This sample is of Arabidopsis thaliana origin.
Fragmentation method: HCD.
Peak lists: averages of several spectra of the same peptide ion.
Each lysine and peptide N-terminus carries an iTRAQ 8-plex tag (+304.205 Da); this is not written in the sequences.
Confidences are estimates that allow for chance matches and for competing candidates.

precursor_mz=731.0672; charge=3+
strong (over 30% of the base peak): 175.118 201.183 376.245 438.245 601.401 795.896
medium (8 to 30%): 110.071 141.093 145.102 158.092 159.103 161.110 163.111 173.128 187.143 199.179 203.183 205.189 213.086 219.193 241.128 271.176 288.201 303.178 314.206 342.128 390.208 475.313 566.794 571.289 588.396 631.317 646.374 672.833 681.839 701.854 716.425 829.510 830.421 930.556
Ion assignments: 158.092 = y1-NH3, 175.118 = y1, 213.086 = int. PD, 271.176 = y2-NH3, 288.201 = y2, 314.206 = int. SLL, 342.128 = int. PDE, 438.245 = b5^2, 566.794 = b7^2, 601.401 = y5, 631.317 = b8^2, 646.374 = b3-NH3, 672.833 = b9-H2O^2, 681.839 = b9^2, 716.425 = y6, 795.896 = b11^2, 829.510 = y7, 930.556 = y8
Call: TTRPDEQETLDSLLIR [99%]
Modified residues: only the fixed ones
Chemical formula: C86[13C]7H159N26[15N]O33
Share of listed intensity explained: 57%
Species: Arabidopsis thaliana
Stretches of unproven order: T1-D5, E6-Q7, S12-L14